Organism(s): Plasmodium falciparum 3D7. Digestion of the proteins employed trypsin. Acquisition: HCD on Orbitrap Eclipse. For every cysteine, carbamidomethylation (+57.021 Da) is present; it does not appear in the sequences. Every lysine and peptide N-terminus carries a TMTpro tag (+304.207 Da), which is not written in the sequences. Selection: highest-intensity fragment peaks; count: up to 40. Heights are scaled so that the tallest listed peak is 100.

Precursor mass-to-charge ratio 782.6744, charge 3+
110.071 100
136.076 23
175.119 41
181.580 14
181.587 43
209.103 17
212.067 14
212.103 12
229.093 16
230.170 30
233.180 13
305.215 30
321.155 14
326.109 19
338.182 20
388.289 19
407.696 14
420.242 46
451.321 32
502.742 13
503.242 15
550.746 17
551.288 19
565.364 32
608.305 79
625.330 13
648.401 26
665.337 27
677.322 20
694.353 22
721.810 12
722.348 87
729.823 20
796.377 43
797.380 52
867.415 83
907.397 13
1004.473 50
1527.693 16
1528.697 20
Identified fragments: y1 +R (175.119); y2 +Y (338.182); y5 +NNV (665.337); y6 +M (796.377); y7 +A (867.415); y8 +H (1004.473); y8^2+ (502.742); b1 +D (420.242); b2 +M (551.288); b3 +G (608.305); b4 +N (722.348); y2-NH3 (321.155); a4 (694.353); HA internal (209.103); NP internal (212.103); NN internal (229.093); immonium H (110.071); immonium Y (136.076); tag ion (305.215); y8^2+ isotope (503.242)
Candidates, best first: {"DMGNPS(ph)NNQHAMNNVYR": "secure, 99%"}
PTMs: phosphorylation on S6
Elemental formula: C86[13C]7H146N29[15N]2O34PS2
Share of listed intensity explained: 63%
Backbone bonds with an ion: 10 of 16
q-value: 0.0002
From protein: NTF2 domain-containing protein (PF3D7_1423700, Q8ILL5)
Order not shown by the fragments: P5-Q9, N13-V15